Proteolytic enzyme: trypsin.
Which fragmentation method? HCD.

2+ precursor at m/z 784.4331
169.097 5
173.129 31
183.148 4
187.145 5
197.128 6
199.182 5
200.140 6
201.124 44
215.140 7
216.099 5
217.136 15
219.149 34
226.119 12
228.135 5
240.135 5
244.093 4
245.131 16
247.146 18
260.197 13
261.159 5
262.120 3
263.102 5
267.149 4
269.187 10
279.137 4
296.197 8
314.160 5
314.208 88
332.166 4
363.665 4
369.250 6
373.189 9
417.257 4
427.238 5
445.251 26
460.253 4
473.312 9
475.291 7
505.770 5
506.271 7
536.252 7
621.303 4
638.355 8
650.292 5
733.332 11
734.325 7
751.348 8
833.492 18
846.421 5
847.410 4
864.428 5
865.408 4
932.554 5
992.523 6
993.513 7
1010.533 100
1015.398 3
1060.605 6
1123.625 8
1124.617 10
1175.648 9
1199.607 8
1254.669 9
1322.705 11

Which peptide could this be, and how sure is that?
SLIMIPQFYNTIK (prob. 99%)

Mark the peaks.
y8 (1010.533), b3 (314.208), b2 (201.124), a2 (173.129), b4 (445.251), internal IM (245.131), internal IM-CO (217.136), y2 (260.197), internal PQ (226.119), y10 (1254.669), internal PQF (373.189), y5 (638.355), internal PQFYNT (751.348), y9 (1123.625), b3-H2O (296.197), internal TI (215.140), y8-NH3 (993.513), y4 (475.291), internal PQFY (536.252), y8++ isotope (506.271), internal TI-H2O (197.128), y8-H2O (992.523), y8++ (505.770), internal PQFYN (650.292), b4-H2O (427.238), internal NT (216.099), internal TI-CO (187.145), a4 (417.257)

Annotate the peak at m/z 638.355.
That peak, m/z 638.355, is y5: the last 5 residues (YNTIK), charge 1+.

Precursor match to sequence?
m/z calculated: 784.4313. Resulting error: +2.3 ppm.